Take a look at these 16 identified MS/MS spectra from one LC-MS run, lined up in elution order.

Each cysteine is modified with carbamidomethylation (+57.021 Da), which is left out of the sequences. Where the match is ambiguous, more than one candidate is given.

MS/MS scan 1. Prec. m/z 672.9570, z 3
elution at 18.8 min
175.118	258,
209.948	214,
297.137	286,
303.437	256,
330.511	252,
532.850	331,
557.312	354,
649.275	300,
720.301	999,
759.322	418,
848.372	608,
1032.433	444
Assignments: y1 (175.12) | y5 (720.30) | y6 (848.37) | b7 (759.32) | b9 (1032.43) | b11^2+ (649.28)
First choice: GRDTEAELCHQQQCER
Estimated confidence: good, 90%
Close rivals: none in contention
PTMs: only the fixed ones
Bonds covered: 5 of 15
Neutral mass: 2015.849 Da

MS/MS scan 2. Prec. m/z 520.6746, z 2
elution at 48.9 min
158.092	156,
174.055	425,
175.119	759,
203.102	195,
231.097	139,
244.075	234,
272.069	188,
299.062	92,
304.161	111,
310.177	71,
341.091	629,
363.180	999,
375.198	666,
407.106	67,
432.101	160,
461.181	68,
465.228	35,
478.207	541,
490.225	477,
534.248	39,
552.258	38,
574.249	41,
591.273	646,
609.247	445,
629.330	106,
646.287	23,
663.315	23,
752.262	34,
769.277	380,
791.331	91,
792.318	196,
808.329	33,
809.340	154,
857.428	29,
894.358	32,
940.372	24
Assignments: y1 (175.12) | y3 (363.18) | y4 (478.21) | y5 (609.25) | y6 (769.28) | b2 (272.07) | b3 (432.10) | y1-17 (158.09) | y4-17 (461.18) | y4-17^2+ (231.10) | a2 (244.08) | internal CMD (407.11)
First choice: [-17.0265]-QCCMDGMR
Estimated confidence: firm, 99%
Close rivals: none in contention
PTMs: cyclisation to pyroglutamate on the N-terminus
Bonds covered: 5 of 7
Neutral mass: 1039.335 Da

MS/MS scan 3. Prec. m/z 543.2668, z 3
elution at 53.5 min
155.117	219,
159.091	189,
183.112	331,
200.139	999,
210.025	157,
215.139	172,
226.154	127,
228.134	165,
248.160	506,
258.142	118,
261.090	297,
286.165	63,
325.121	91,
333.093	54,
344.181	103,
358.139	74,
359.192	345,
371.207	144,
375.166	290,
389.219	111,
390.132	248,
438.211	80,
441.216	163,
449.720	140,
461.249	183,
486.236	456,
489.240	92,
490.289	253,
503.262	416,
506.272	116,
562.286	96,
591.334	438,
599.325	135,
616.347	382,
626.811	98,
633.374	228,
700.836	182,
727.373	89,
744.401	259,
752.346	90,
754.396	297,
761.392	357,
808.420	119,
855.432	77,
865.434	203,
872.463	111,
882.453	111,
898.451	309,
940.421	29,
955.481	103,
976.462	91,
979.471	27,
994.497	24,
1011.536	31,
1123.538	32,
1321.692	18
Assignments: y3 (461.25) | y6 (761.39) | y7 (898.45) | y8 (1011.54) | y8^2+ (506.27) | y11^2+ (700.84) | b2 (228.13) | y2-17 (258.14) | y7-17^2+ (441.22) | a2 (200.14) | internal MEE (390.13) | internal HGKD (438.21) | immonium W (159.09)
First choice: NLMEEIHGKDWQK
Estimated confidence: good, 90%
Close rivals: none in contention
PTMs: none
Bonds covered: 5 of 12
Neutral mass: 1626.779 Da
Apparently also in the isolation window: KPYNLQQYTLETK [z=3] - b2 (226.15) | y2 (248.16) | b3 (389.22) | y4 (490.29) | b4 (503.26) | y5 (591.33) | b5 (616.35) | b6 (744.40) | y6 (754.40) | b7 (872.46) | y7 (882.45)

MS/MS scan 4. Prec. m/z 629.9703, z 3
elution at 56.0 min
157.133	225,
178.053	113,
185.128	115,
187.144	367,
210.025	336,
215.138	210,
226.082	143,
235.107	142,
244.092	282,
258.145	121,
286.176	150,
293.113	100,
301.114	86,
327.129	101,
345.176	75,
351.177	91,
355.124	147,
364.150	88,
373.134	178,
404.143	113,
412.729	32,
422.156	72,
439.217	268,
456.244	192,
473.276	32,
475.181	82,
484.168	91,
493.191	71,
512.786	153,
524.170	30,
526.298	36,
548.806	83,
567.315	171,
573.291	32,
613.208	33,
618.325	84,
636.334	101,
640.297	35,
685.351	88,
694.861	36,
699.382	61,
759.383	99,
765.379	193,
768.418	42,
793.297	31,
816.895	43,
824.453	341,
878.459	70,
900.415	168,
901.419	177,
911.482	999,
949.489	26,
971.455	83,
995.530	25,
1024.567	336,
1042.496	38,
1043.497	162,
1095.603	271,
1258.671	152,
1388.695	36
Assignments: y3 (439.22) | y4 (567.32) | y7 (824.45) | y7^2+ (412.73) | y8 (911.48) | y8^2+ (456.24) | y9 (1024.57) | y9^2+ (512.79) | y10 (1095.60) | y11 (1258.67) | b7 (793.30) | y2-18 (258.15) | y12-18^2+ (685.35) | y16-17^2+ (900.42) | b4-17 (355.12) | b5-17 (484.17) | b6-17 (613.21) | internal AI-28 (157.13) | internal AI (185.13) | internal EN-18 (226.08) | internal YA (235.11) | internal EN (244.09) | internal EY (293.11) | internal GEN (301.11) | internal ISGS (345.18) | internal EYA (364.15) | internal ENE (373.13) | internal EEY-18 (404.14) | internal EEY (422.16) | internal EEYA (493.19)
First choice: AGENEEYAISGSLKYEK
Estimated confidence: good, 90%
Close rivals: none in contention
PTMs: none
Bonds covered: 7 of 16
Neutral mass: 1886.889 Da

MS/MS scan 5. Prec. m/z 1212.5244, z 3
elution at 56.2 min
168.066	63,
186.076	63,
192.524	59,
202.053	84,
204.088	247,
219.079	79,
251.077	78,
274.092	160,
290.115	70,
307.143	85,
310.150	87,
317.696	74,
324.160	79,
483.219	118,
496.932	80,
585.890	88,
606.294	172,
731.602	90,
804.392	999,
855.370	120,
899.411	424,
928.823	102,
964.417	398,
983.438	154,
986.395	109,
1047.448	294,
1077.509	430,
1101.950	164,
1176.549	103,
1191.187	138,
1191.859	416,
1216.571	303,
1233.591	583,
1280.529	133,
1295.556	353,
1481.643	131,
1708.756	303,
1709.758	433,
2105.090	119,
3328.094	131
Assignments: y5 (606.29) | y7 (804.39) | y8 (964.42) | y9 (1077.51) | y11 (1233.59) | y15 (1708.76) | b2 (219.08) | b3 (290.12) | b9 (1047.45) | y11-17 (1216.57) | b5-64 (483.22) | b9-64 (983.44) | precursor-64^3+ (1191.19) | internal THA (310.15) | y15 isotope (1709.76)
First choice: AM[+15.9949]AQEKDEQPEAGGCTHASEQMGVLCPTGCELK
Estimated confidence: good, 90%
Close rivals: none in contention
PTMs: oxidation on M2
Bonds covered: 9 of 32
Neutral mass: 3634.551 Da

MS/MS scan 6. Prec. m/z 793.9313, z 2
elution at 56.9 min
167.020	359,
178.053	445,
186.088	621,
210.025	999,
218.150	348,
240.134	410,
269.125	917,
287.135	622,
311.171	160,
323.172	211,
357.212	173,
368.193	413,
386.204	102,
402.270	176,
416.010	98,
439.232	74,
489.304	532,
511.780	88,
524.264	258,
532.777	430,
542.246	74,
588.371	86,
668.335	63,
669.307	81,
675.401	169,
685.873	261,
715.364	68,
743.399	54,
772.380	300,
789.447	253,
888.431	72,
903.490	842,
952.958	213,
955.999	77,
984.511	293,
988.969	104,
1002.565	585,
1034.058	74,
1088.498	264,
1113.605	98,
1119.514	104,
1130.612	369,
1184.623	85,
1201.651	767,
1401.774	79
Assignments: y2 (218.15) | y4 (402.27) | y5 (489.30) | y6 (588.37) | y7 (675.40) | y8 (789.45) | y9 (903.49) | y10 (1002.57) | y11 (1130.61) | y12 (1201.65) | y14 (1401.77) | b2 (186.09) | b3 (287.14) | b4 (386.20) | y12-17 (1184.62) | b3-18 (269.13) | b4-18 (368.19) | b5-18 (439.23)
First choice: GQTVAQVNNSVSALAK
Estimated confidence: firm, 99%
Close rivals: none in contention
PTMs: none
Bonds covered: 12 of 15
Neutral mass: 1585.848 Da

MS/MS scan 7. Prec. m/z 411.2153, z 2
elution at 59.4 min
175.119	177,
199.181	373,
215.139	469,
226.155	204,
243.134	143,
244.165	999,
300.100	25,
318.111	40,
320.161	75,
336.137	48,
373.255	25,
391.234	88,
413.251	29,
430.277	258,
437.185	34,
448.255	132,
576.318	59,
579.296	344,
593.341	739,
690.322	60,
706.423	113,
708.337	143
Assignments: y2 (244.17) | y3 (391.23) | y4 (448.26) | y5 (579.30) | y6 (708.34) | b2 (243.13) | y2-18 (226.16) | y6-18 (690.32) | a2 (215.14) | internal EMG-18 (300.10) | internal EMG (318.11) | internal MGF (336.14)
First choice: LEMGFPK
Estimated confidence: firm, 99%
Close rivals: none in contention
PTMs: none
Bonds covered: 5 of 6
Neutral mass: 820.416 Da
Apparently also in the isolation window: LLYGVVR [z=2] - y1 (175.12) | y3 (373.26) | y4 (430.28) | y5 (593.34) | y6 (706.42)

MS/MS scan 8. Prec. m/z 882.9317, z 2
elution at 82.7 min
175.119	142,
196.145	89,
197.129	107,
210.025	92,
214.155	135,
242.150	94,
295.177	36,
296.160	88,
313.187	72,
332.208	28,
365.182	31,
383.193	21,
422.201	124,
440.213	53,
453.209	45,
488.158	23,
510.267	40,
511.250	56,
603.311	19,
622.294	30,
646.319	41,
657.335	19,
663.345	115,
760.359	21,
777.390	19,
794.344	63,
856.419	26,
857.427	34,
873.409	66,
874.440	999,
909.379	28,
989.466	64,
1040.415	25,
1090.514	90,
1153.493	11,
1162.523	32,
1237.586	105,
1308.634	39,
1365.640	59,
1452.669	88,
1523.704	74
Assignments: y1 (175.12) | y3 (453.21) | y5 (663.35) | y6 (777.39) | y7 (874.44) | y8 (989.47) | y9 (1090.51) | y10 (1237.59) | y12 (1365.64) | y13 (1452.67) | y14 (1523.70) | b2 (242.15) | b3 (313.19) | y5-17 (646.32) | y6-17 (760.36) | b3-18 (295.18) | b3-17 (296.16) | b4-17 (383.19) | b5-17 (440.21) | b6-18 (510.27) | b6-17 (511.25) | b7-18 (657.34) | b9-18 (873.41) | a2 (214.16)
First choice: QLASGAFTDPNPLYDR
Estimated confidence: firm, 99%
Close rivals: none in contention
PTMs: none
Bonds covered: 11 of 15
Neutral mass: 1763.849 Da

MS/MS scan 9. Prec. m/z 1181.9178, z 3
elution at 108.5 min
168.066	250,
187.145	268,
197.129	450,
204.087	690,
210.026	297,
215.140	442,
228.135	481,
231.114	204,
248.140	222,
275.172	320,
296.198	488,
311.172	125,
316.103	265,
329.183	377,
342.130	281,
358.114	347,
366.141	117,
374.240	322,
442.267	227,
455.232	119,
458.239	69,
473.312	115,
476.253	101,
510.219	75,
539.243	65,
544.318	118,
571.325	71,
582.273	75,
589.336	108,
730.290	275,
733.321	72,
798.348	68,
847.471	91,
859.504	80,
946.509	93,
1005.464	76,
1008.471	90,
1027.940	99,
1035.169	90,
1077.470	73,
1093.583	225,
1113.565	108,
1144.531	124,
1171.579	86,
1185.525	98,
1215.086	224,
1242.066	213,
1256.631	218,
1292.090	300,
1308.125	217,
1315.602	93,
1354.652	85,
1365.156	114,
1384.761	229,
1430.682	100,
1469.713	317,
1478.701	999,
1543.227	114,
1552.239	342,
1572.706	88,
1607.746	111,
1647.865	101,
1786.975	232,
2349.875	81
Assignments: y3 (275.17) | y4 (374.24) | y5 (473.31) | y9 (859.50) | y10 (946.51) | y11 (1093.58) | y12 (1256.63) | y13 (1384.76) | y20^2+ (1113.57) | y25^2+ (1365.16) | b2 (215.14) | b4 (442.27) | b5 (589.34) | b20^2+ (1144.53) | y27-17^2+ (1469.71) | y28-17^2+ (1543.23) | b2-18 (197.13) | b3-18 (296.20) | b5-18 (571.33) | a2 (187.15) | internal VAG (228.14) | internal TVQ-18 (311.17) | internal TVQ (329.18) | internal PED (342.13) | internal TVQF (476.25)
First choice: ITVQFPEDSVSDVTQNHFDKYFSGSELVVAGK
Estimated confidence: good, 90%
Close rivals: none in contention
PTMs: none
Bonds covered: 13 of 31
Neutral mass: 3542.732 Da

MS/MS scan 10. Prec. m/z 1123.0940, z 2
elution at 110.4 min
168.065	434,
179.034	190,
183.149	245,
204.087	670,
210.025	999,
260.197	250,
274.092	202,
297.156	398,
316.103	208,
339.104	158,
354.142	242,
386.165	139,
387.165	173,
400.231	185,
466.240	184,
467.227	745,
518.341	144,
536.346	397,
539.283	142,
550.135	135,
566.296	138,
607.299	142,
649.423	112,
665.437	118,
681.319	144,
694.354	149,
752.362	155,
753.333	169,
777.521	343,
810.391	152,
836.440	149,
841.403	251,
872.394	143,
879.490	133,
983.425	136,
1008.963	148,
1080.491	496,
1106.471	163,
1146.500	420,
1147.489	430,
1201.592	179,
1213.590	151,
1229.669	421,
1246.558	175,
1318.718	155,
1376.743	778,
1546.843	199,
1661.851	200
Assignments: y2 (260.20) | y4 (536.35) | y5 (649.42) | y6 (777.52) | y10 (1229.67) | y11 (1376.74) | y13 (1546.84) | y14 (1661.85) | b5-18 (467.23) | b6-18 (566.30) | b7-18 (681.32) | b8-18 (752.36) | b8-17 (753.33) | internal NGVD (386.17)
First choice: ELANGVDAVFSYSDKIYIIK
Estimated confidence: good, 90%
Close rivals: none in contention
PTMs: none
Bonds covered: 8 of 19
Neutral mass: 2244.173 Da

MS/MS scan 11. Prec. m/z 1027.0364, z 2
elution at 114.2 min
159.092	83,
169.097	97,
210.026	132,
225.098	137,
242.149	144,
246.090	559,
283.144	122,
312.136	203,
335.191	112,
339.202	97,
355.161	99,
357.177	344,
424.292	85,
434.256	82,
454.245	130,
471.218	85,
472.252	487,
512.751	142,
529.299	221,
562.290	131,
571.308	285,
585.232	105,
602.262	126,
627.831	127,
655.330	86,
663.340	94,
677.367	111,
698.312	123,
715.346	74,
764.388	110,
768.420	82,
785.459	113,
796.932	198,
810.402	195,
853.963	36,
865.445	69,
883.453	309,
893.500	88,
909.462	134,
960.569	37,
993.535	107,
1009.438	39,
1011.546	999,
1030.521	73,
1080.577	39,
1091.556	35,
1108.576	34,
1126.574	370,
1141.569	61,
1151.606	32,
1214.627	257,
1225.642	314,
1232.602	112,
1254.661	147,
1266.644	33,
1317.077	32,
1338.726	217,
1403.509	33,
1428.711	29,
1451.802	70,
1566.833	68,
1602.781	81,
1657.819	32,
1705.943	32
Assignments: y3 (335.19) | y4 (472.25) | y7 (785.46) | y9 (1011.55) | y10 (1126.57) | y11 (1225.64) | y12 (1338.73) | y13 (1451.80) | y14 (1566.83) | b2 (246.09) | b5 (602.26) | b6 (715.35) | y4-18 (454.25) | y7-17 (768.42) | y9-18 (993.54) | y10-18 (1108.58) | b5-17 (585.23) | b6-17 (698.31) | internal HS (225.10) | internal LQ (242.15) | internal LQD (357.18) | internal NLQD (471.22)
First choice: MNLQDLLVDPETIVHSTK
Estimated confidence: firm, 99%
Close rivals: none in contention
PTMs: none
Bonds covered: 10 of 17
Neutral mass: 2052.058 Da

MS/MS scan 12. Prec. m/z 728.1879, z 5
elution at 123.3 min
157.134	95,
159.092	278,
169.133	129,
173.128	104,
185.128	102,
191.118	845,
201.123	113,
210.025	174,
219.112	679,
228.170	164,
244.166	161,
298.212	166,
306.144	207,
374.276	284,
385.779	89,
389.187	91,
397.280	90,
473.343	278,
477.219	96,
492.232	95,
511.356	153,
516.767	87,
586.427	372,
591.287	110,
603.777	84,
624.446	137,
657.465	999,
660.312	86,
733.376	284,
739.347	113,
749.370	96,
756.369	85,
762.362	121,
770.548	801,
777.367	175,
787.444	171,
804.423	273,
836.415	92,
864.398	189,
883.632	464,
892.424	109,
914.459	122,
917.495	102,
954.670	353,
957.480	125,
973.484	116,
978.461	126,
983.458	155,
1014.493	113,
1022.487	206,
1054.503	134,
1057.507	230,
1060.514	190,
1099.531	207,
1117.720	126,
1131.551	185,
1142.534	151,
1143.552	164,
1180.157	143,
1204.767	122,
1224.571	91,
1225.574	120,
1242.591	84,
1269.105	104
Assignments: y3 (374.28) | y4 (473.34) | y5 (586.43) | y6 (657.47) | y7 (770.55) | y7^2+ (385.78) | y8 (883.63) | y9 (954.67) | y11 (1204.77) | y22^2+ (1180.16) | b2 (219.11) | b3 (306.14) | y2-18 (228.17) | b19-18^2+ (1057.51) | a2 (191.12) | internal AL-28 (157.13) | internal AL (185.13) | internal ALL (298.21) | internal LALV (397.28) | internal PGGHQ (477.22) | internal PQLDH (591.29) | internal PQLDHW (777.37) | immonium W (159.09)
First choice: FASPQLDHWPVPGGHQYTLEATSYALLALVKVK
Estimated confidence: good, 90%
Close rivals: none in contention
PTMs: none
Bonds covered: 11 of 32
Neutral mass: 3635.903 Da

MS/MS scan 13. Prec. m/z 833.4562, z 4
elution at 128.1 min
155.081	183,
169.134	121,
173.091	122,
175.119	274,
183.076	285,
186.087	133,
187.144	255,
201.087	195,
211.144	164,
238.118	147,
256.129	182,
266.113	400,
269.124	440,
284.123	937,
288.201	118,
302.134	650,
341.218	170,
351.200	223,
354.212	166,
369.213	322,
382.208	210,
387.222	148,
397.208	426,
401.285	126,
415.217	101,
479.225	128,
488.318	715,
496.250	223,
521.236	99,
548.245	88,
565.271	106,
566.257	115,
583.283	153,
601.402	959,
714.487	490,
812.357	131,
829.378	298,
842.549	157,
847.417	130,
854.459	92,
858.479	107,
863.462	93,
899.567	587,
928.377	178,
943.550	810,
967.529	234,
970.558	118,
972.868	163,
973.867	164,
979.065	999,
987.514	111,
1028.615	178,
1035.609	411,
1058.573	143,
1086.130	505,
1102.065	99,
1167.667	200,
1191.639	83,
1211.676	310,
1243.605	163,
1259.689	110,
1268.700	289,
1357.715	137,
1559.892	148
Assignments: y1 (175.12) | y2 (288.20) | y3 (401.29) | y4 (488.32) | y5 (601.40) | y6 (714.49) | y7 (842.55) | y8 (899.57) | y9 (1028.62) | y14 (1559.89) | y17^2+ (943.55) | y18^2+ (979.07) | y19^2+ (1035.61) | y20^2+ (1086.13) | y21^2+ (1167.67) | y27^3+ (972.87) | b2 (201.09) | b3 (302.13) | b4 (415.22) | y18-17^2+ (970.56) | y23-17^2+ (1259.69) | b2-18 (183.08) | b3-18 (284.12) | b4-18 (397.21) | b12-18 (1243.61) | a2 (173.09) | a4 (387.22) | internal PG (155.08) | internal GQ (186.09) | internal IP (211.14) | internal PGN (269.12) | internal TIPG (369.21) | internal IPGN (382.21) | internal PGNLN (496.25) | internal PGNLNS (583.28)
First choice: EATIPGNLNSYTIAGLRPGITYEGQLISILR
Estimated confidence: firm, 99%
Close rivals: none in contention
PTMs: none
Bonds covered: 18 of 30
Neutral mass: 3329.796 Da

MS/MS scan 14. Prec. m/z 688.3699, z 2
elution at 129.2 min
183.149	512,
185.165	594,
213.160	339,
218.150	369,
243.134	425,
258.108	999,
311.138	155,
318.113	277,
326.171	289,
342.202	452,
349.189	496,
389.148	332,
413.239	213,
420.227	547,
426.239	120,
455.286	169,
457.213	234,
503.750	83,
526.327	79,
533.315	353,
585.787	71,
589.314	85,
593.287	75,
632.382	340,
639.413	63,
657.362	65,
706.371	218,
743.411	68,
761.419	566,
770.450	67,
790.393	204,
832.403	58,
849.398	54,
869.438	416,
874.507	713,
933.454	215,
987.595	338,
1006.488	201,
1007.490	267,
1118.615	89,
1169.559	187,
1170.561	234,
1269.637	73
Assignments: y2 (218.15) | y3 (349.19) | y4 (420.23) | y5 (533.32) | y6 (632.38) | y7 (761.42) | y8 (874.51) | y9 (987.60) | y10 (1118.62) | b3 (258.11) | b4 (389.15) | y7-18 (743.41) | internal VL-28 (185.17) | internal VL (213.16) | internal LE (243.13) | internal GEM (318.11) | internal LEV (342.20) | internal EVLA (413.24) | internal LLEV (455.29)
First choice: AGEMLLEVLAMAK
Estimated confidence: firm, 99%
Close rivals: none in contention
PTMs: none
Bonds covered: 9 of 12
Neutral mass: 1374.725 Da

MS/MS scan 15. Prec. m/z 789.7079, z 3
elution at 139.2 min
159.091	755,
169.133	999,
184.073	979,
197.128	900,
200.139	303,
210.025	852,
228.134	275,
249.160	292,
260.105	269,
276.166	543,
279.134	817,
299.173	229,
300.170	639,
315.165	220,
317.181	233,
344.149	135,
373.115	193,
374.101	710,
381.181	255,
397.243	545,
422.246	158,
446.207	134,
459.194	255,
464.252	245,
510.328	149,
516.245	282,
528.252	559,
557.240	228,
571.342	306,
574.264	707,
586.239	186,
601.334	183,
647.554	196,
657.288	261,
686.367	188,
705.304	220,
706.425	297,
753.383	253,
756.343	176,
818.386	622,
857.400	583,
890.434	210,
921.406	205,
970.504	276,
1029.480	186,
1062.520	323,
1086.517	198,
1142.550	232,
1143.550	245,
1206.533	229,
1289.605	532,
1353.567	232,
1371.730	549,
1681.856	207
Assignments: y3 (381.18) | y4 (528.25) | y5 (657.29) | y7 (921.41) | y10 (1206.53) | b2 (260.11) | b5 (574.26) | b6 (705.30) | b7 (818.39) | y3-64 (317.18) | y4-64 (464.25) | y7-64 (857.40) | y11-64 (1289.61) | b5-17 (557.24)
First choice: MQSNIMIPVFGDLTYEFSM[+15.9949]K
Estimated confidence: good, 90%
Close rivals: none in contention
PTMs: oxidation on M19
Bonds covered: 9 of 19
Neutral mass: 2366.102 Da

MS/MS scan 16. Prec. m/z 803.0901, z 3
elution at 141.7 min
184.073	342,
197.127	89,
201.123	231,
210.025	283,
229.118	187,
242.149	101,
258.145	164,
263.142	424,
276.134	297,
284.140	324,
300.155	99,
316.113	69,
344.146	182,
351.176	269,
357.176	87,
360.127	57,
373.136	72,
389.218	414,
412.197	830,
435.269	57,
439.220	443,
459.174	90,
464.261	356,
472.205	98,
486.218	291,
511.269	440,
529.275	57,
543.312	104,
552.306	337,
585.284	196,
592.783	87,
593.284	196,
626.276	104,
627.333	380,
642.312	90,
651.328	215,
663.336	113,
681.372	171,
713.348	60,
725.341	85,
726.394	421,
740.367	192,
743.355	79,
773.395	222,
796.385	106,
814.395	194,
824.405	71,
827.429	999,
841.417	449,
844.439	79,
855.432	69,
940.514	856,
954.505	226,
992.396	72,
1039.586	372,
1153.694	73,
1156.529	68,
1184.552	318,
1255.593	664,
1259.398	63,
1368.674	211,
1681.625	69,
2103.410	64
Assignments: y3 (439.22) | y4 (552.31) | y6 (827.43) | y7 (940.51) | y8 (1039.59) | b3 (351.18) | b4 (464.26) | b5 (627.33) | b6 (726.39) | b7 (841.42) | b8 (954.51) | b10 (1184.55) | b10^2+ (592.78) | b11 (1255.59) | b12 (1368.67) | y2-18 (258.15) | y5-17 (663.34) | b7-17 (824.41) | b15-18^2+ (855.43) | internal DI-28 (201.12) | internal DI (229.12) | internal QL (242.15) | internal YV (263.14) | internal FQ (276.13) | internal DAL (300.16) | internal DID (344.15) | internal IFQ (389.22) | internal DIDD (459.17)
First choice: VNHLYVDIDDALVIFQLYEK
Estimated confidence: firm, 99%
Close rivals: none in contention
PTMs: none
Bonds covered: 13 of 19
Neutral mass: 2406.248 Da

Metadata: Taxon: Salmo salar. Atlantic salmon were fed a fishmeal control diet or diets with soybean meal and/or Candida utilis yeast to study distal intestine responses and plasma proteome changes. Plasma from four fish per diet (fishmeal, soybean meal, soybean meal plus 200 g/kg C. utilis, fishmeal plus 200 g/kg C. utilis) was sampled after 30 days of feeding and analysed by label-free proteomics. The sample: material: blood plasma. The protease here was trypsin. Mass spectrometer: Q Exactive.